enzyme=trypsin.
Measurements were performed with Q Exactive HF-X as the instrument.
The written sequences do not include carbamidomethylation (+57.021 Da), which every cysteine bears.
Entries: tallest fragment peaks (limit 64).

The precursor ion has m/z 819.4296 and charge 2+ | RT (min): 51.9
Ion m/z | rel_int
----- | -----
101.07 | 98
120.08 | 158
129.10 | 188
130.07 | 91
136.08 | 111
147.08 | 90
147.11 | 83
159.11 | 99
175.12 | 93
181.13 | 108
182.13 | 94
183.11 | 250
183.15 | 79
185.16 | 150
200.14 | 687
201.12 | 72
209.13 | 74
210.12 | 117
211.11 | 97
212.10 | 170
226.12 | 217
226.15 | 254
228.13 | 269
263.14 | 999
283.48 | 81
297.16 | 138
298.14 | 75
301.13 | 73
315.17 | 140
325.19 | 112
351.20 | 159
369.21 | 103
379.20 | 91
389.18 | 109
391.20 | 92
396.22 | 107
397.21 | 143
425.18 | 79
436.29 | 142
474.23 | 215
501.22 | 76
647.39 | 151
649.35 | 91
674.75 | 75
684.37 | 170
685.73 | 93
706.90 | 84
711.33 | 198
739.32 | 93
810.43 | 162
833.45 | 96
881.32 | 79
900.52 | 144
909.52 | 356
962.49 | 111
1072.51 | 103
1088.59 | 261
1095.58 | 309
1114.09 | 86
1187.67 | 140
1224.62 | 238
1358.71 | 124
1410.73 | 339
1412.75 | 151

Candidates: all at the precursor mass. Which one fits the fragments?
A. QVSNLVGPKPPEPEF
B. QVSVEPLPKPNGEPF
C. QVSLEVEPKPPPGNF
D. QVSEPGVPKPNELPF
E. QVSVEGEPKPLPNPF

E, sequence QVSVEGEPKPLPNPF.

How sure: secure, 99%
Matched peaks: 263.14 y2 +PF | 474.23 y4 +PN | 684.37 y6 +PL | 909.52 y8 +PK | 1095.58 y10 +GE | 1224.62 y11 +E | 1410.73 y13 +SV | 228.13 b2 +QV | 315.17 b3 +S | 210.12 b2-H2O | 211.11 b2-NH3 | 297.16 b3-H2O | 298.14 b3-NH3 | 396.22 b4-H2O | 397.21 b4-NH3 | 711.33 b7-H2O | 101.07 a1 | 200.14 a2 | 810.43 parent-H2O++ | 212.10 int PN | 226.15 int PK | 325.19 int LPN | 436.29 int PKPL | 647.39 int PKPLPN | 120.08 imm. F